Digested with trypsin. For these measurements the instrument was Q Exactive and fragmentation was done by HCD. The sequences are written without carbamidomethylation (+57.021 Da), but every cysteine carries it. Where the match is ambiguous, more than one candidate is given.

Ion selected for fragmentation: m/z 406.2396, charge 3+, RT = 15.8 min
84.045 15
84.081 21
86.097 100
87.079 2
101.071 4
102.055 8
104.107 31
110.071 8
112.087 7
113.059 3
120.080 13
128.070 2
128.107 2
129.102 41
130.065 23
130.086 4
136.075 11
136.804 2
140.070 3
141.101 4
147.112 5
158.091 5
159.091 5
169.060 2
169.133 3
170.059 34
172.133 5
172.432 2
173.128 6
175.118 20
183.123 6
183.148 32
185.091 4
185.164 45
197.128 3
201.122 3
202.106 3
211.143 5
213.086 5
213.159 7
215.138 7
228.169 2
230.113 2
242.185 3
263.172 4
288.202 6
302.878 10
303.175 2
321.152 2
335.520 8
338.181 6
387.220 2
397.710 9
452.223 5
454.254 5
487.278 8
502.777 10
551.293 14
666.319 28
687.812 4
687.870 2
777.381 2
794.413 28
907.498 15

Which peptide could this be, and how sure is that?
LVPLKDVNYR (confidence 99%)

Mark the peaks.
- immonium K-NH3, 84.081
- immonium L/I, 86.097
- immonium R-NH3, 112.087
- immonium Y, 136.075
- y1-NH3, 158.091
- int. VP-CO, 169.133
- y1, 175.118
- int. PL-CO, 183.148
- a2, 185.164
- int. VP, 197.128
- int. PL, 211.143
- b2, 213.159
- int. LK, 242.185
- y2-NH3, 321.152
- y8³⁺, 335.520
- y2, 338.181
- y6²⁺, 397.710
- y3, 452.223
- y7²⁺, 454.254
- y8²⁺, 502.777
- y4, 551.293
- y5, 666.319
- y6-NH3, 777.381
- y6, 794.413
- y7, 907.498